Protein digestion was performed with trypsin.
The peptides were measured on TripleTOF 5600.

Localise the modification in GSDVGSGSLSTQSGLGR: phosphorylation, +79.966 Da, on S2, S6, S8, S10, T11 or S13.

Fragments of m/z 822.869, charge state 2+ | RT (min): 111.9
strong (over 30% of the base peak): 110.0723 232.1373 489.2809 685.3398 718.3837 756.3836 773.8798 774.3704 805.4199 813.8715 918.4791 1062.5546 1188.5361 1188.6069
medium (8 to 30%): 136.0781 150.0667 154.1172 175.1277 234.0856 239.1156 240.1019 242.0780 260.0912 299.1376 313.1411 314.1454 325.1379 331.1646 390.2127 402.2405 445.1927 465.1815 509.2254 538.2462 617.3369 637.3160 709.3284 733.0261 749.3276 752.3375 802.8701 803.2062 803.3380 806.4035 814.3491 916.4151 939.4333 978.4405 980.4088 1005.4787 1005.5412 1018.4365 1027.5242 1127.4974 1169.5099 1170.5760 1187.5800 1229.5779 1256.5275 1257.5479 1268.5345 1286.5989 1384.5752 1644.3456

The site is S6, that is, GSDVGS(+79.97)GSLSTQSGLGR. Evidence: y10 at 1005.5412 and y11 at 1062.5546. Fits S6. Does not fit S8. The assignment to S6 agrees with b3 at 260.0912 and y13 at 1286.5989, while the assignment to S2 does not. The site that agrees with y8 at 805.4199, y10 at 1005.5412 and y11 at 1062.5546 is S6 and not S10.

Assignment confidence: very strong, 99%
Peak identities: y13-H3PO4 (1188.6069) | y8 (805.4199) | precursor-H3PO4 2+ (773.8798) | y11 (1062.5546) | y2 (232.1373) | y7 (718.3837) | y5 (489.2809) | precursor-H2O 2+ (813.8715) | y6 (617.3369) | y13 (1286.5989) | b3 (260.0912) | precursor-NH3 2+ (814.3491) | b3-H2O (242.0780) | y4 (402.2405) | y10 (1005.5412)